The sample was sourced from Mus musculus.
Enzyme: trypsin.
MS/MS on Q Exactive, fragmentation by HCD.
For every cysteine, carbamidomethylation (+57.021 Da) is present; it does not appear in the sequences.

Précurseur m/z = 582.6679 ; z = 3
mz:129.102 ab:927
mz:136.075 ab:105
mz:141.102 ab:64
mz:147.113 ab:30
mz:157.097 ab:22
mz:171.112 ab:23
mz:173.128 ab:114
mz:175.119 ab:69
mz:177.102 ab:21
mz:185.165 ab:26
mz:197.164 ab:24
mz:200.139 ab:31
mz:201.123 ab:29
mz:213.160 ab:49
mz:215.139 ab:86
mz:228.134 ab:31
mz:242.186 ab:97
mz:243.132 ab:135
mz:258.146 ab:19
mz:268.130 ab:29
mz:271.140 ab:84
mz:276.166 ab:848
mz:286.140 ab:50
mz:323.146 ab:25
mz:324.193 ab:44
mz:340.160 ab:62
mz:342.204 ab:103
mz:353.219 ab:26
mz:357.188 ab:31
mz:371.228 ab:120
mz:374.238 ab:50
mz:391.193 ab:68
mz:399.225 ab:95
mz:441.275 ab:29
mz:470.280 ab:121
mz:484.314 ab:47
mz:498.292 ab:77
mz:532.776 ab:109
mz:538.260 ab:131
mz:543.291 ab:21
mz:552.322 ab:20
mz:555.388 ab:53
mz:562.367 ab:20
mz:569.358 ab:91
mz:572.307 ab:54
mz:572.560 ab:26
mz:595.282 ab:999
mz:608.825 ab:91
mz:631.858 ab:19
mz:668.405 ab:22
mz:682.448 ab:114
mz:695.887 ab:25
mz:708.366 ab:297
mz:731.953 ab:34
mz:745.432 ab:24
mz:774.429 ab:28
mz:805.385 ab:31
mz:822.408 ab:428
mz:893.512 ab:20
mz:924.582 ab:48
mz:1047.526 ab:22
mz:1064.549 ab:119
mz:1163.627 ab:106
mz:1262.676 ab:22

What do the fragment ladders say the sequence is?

Precursor record: m/z 582.6679 | charge 3+ | neutral mass 1744.982 Da.

y ions: C-terminus first, starting mass water plus a proton (19.018):
y1 175.119: +156.101 = R
y2 276.166: +101.047 = T
y3 391.193: +115.027 = D
y4 538.260: +147.067 = F
y5 595.282: +57.022 = G
y6 708.366: +113.084 = L/I
y7 822.408: +114.042 = N
y? 1064.549: +242.141 = a gap consistent with E + L/I, or K + N
y? 1262.676: +198.127 = possibly V + V
From the final y ion to the whole peptide (MH+): 483.31 = unidentified residues

From a start of one proton (1.007), the b ions read from the N-terminal end:
b2 242.186: +241.179 = a gap consistent with K + L/I
b3 371.228: +129.042 = E
b4 484.314: +113.086 = L/I
b6 682.448: +198.134 = possibly V + V
b? 924.582: +242.134 = a gap consistent with E + L/I, or K + N

What the steps support is [241.179 Da]EL[198.134 Da][242.134 Da]NLGFDTR; they leave the rest open. I and L are not distinguished.

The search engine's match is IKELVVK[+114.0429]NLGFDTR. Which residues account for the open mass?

Gap 241.179 -> IK (241.179)
Gap 198.134 -> VV (198.137)
Gap 242.134 -> K[+114.0429] (242.138)
Total: 1744.984 Da calculated, 1744.982 Da from the precursor.

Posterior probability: 0.99
Identified fragments: 175.119 = y(1); 276.166 = y(2); 391.193 = y(3); 538.260 = y(4); 595.282 = y(5); 708.366 = y(6); 822.408 = y(7); 1064.549 = y(8); 532.776 = y(8)^2; 1262.676 = y(10); 242.186 = b(2); 371.228 = b(3); 484.314 = b(4); 682.448 = b(6); 924.582 = b(7); 805.385 = y(7)-NH3; 1047.526 = y(8)-NH3; 353.219 = b(3)-H2O; 171.112 = int. LG; 185.165 = int. LV-CO; 200.139 = int. NL-CO; 213.160 = int. LV; 215.139 = int. EL-CO; 228.134 = int. NL; 243.132 = int. EL; 258.146 = int. KE; 324.193 = int. ELV-H2O; 342.204 = int. ELV; 357.188 = int. K[+114.0429]N